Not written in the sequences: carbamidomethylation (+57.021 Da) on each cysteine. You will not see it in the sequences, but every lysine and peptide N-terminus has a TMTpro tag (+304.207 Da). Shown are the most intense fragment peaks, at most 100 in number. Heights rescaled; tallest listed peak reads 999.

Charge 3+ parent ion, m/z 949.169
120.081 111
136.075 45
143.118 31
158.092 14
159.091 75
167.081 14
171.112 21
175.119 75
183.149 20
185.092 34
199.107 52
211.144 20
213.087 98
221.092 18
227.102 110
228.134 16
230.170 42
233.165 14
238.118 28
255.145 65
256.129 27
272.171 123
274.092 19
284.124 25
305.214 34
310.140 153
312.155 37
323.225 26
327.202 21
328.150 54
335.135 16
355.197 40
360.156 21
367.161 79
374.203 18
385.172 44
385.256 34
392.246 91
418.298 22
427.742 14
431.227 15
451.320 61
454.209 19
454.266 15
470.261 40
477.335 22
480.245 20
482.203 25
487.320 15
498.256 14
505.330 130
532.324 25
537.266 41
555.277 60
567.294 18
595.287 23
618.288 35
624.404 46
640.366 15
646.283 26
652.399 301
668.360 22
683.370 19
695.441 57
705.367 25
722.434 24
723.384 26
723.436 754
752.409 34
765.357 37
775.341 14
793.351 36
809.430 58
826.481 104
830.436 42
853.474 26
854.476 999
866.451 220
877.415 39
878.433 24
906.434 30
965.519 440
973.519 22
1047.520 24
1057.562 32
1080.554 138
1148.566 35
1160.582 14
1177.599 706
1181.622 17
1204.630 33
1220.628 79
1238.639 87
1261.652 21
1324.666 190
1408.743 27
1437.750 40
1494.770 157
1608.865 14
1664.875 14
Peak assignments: 175.12 [y1 +R]; 272.17 [y2 +P]; 385.26 [y3 +L]; 532.32 [y4 +F]; 752.41 [y6 +GY]; 809.43 [y7 +G]; 866.45 [y8 +G]; 965.52 [y9 +V]; 1177.60 [y11 +PD]; 1324.67 [y12 +F]; 1437.75 [y13 +L]; 1494.77 [y14 +G]; 1664.88 [y16 +GI]; 392.25 [b1 +S]; 505.33 [b2 +L]; 652.40 [b3 +F]; 723.44 [b4 +A]; 854.48 [b5 +M]; 1181.62 [b8 +PET]; 1238.64 [b9 +G]; 1408.74 [b11 +IG]; 158.09 [y1-NH3]; 255.15 [y2-NH3]; 1160.58 [y11-NH3]; 487.32 [b2-H2O]; 1220.63 [b9-H2O]; 477.34 [a2]; 624.40 [a3]; 695.44 [a4]; 826.48 [a5]; 143.12 [int(GI-CO)]; 171.11 [int(GI)]; 183.15 [int(LP-CO)]; 185.09 [int(PD-CO)]; 199.11 [int(PE-CO)]; 211.14 [int(LP)]; 213.09 [int(PD)]; 221.09 [int(GY)]; 227.10 [int(PE)]; 228.13 [int(GIG)]; 310.14 [int(PET-H2O)]; 312.16 [int(PDV)]; 328.15 [int(PET)]; 335.14 [int(GGGY)]; 360.16 [int(FPD)]; 385.17 [int(PETG)]; 498.26 [int(PETGI)]; 555.28 [int(PETGIG)]; 120.08 [immonium F]; 136.08 [immonium Y]; 305.21 [tag ion]
Hits:
1) SLFAMPETGIGLFPDVGGGYFLPR - 99%
Mods: only the fixed ones
Elemental formula: C128[13C]7H202N28[15N]2O35S
Theoretical neutral mass: 2844.4845 Da
Intensity explained: 80%
Backbone bonds with an ion: 19 of 23
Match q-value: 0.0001
Protein match: 3-hydroxyisobutyryl-CoA hydrolase, mitochondrial (Hibch, Q8QZS1)
Taxon: Mus musculus
Observed mass: 2844.485 Da

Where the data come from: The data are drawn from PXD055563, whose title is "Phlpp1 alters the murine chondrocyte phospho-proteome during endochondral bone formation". The biological material was derived from Mus musculus. Experimental condition: material: chondrocytes; extract: total protein (unenriched); fraction: 08. enzyme=trypsin. Measurements were performed with Orbitrap Fusion Lumos as the instrument.